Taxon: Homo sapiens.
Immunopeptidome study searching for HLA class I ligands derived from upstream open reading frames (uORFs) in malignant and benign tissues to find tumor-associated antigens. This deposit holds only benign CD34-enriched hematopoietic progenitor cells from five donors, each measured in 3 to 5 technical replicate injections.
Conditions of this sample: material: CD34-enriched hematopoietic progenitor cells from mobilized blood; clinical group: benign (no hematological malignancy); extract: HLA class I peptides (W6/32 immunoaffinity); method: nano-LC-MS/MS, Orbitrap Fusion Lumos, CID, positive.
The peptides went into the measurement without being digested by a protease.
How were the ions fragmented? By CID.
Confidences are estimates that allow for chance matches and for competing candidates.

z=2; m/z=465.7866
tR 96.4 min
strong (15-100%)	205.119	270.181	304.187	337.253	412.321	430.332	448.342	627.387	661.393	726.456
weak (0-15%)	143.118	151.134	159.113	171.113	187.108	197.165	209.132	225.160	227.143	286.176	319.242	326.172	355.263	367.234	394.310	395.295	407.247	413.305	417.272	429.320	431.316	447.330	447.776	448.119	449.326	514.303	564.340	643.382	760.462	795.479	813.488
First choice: GLVPFLVSV (99%)
Mods: none
Theoretical neutral mass: 929.5586 Da
Mass error: +0.0 ppm
Cleavages seen: 7 of 8
Protein: Importin subunit alpha-1 (KPNA2, P52292)
Position in protein: 377-385
Taxon: Homo sapiens
Measured neutral mass: 929.559 Da
Order not shown by the fragments: G1-L2
Peak annotations:
a2+: 143.118
b2+: 171.113
y2-H2O+: 187.108
y2+: 205.119
b3+: 270.181
y3-H2O+: 286.176
y3+: 304.187
b4+: 367.234
y4+: 417.272
b5+: 514.303
y5+: 564.340
b6+: 627.387
y6-H2O+: 643.382
y6+: 661.393
b7+: 726.456
y7+: 760.462
b8-H2O+: 795.479
b8+: 813.488